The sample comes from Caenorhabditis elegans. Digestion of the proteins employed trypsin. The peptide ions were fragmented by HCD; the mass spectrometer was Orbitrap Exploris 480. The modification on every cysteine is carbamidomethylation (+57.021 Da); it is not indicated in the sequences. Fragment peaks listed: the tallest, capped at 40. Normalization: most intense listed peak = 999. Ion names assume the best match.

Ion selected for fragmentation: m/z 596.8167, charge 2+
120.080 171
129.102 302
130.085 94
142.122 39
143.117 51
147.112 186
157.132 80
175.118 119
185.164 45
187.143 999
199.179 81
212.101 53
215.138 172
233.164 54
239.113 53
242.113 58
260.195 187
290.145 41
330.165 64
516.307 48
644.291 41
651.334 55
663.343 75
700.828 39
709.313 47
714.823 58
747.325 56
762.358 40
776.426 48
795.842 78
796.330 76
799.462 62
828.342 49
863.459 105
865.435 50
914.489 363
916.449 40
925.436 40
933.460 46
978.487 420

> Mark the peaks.
y1 at 175.118, y2 at 290.145, y4 at 516.307, y5 at 663.343, y6 at 776.426, y7 at 863.459, y8 at 978.487, b2 at 215.138, b3 at 330.165, y7-CH4SO at 799.462, y8-CH4SO at 914.489, a2 at 187.143

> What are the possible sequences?
1) TIDSLM(+15.99)LLDR (prob. 99%)

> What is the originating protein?
Serine/threonine-protein phosphatase 6 catalytic subunit (pph-6, Q09496), residues 198 to 207.

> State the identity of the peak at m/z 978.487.
m/z 978.487 is assigned as y8, that is, the last 8 residues (DSLMLLDR), charge 1+.